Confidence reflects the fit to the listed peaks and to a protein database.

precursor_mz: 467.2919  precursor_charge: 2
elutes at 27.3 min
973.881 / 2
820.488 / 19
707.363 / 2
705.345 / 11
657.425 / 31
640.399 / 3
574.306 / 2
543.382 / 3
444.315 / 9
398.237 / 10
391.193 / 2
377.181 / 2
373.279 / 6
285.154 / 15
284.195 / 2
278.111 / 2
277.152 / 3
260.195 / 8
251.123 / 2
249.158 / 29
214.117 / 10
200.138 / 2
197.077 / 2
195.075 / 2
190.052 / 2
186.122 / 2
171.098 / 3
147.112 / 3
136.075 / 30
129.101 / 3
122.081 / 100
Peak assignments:
- y1, 147.112
- y2, 260.195
- y3, 373.279
- y4, 444.315
- y5, 543.382
- y6, 657.425
- y7, 820.488
- b2, 277.152
- b3, 391.193
- y1-H2O, 129.101
- y6-NH3, 640.399
- a2, 249.158
- int NV-CO, 186.122
- int NV, 214.117
- int YN, 278.111
- int VAL, 284.195
- int NVA, 285.154
- int YNV, 377.181
- int NVAL, 398.237
- immonium Y, 136.075
Assignment: LYNVALLK (confidence 99%)
Modifications: none; Monoisotopic mass: 932.5695 Da; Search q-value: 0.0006; Protein's organism: Spironucleus salmonicida; Residues the ladder does not order: none

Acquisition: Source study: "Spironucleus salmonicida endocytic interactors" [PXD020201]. Biological source: Spironucleus salmonicida. Sample conditions: extract: native anti-HA co-immunoprecipitation eluate. The proteins were cleaved with trypsin. For these measurements the instrument was Orbitrap Fusion Lumos.